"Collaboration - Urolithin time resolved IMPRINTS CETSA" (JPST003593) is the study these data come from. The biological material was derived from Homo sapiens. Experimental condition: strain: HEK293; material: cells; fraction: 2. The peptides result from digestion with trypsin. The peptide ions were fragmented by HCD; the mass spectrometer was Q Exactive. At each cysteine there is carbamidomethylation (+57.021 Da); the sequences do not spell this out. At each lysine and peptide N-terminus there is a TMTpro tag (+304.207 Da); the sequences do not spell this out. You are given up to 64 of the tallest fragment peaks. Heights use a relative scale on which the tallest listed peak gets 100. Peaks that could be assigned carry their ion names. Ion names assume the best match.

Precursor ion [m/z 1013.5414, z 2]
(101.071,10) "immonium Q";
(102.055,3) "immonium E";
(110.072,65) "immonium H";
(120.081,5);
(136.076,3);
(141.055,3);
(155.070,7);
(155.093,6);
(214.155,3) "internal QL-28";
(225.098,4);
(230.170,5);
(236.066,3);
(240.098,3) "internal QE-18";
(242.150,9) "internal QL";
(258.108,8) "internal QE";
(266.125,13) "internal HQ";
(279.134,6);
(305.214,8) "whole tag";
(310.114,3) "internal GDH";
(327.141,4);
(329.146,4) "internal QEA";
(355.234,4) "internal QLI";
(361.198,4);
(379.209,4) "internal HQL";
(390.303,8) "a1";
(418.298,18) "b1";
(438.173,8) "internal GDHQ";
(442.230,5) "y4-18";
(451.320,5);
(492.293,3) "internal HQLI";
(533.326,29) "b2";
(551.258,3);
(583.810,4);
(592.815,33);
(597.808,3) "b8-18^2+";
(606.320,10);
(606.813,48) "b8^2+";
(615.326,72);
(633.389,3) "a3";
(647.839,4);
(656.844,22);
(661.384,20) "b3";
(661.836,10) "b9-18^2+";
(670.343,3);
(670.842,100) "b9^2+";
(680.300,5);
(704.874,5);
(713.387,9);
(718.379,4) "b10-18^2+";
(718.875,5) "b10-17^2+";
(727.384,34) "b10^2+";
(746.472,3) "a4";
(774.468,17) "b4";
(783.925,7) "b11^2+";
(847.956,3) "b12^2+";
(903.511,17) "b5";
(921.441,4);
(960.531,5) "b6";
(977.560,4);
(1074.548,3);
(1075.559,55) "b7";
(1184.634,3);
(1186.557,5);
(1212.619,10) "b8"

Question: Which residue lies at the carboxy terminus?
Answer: Leucine or isoleucine, L/I.

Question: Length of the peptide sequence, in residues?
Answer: The peptide has 15 residues.

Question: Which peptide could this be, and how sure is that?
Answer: IDQLEGDHQLIQEAL
Certainty: 0.99

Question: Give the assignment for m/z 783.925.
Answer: m/z: 783.925 | Ion: b11^2+ | Description: the first 11 residues (IDQLEGDHQLI), charge 2+

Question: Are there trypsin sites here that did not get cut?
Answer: Count: 0.